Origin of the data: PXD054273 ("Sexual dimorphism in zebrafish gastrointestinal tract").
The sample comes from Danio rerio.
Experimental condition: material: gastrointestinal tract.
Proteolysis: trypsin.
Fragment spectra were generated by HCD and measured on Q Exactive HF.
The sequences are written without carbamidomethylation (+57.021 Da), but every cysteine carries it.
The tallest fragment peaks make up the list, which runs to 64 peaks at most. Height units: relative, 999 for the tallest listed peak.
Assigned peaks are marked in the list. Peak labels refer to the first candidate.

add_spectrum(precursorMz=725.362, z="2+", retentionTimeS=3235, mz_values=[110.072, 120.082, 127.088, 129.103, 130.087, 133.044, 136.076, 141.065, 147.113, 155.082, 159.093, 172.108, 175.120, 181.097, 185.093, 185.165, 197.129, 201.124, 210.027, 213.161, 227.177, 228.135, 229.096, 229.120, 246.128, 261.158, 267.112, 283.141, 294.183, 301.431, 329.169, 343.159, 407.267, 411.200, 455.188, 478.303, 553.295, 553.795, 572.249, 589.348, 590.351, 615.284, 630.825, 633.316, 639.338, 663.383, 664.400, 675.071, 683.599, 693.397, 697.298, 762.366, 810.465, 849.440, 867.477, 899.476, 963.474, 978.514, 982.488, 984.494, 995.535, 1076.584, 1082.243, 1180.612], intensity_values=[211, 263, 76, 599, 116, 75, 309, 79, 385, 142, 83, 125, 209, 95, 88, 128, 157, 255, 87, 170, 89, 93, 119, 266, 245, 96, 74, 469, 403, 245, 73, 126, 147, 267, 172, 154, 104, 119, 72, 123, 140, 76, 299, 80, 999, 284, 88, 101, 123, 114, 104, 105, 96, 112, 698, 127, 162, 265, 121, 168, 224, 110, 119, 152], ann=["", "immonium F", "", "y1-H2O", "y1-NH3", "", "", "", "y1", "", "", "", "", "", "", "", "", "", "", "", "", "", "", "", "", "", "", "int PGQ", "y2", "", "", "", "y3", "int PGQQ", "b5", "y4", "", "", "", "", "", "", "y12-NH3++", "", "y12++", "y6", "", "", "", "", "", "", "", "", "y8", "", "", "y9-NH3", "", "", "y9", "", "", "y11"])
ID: GDPGQQGFGQALFK (0.99)
PTMs: none
Theoretical neutral mass: 1448.7048 Da
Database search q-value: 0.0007
Observed mass: 1448.709 Da
Residues the ladder does not order: G1-D2, G4-Q5, G7-F8, G9-Q10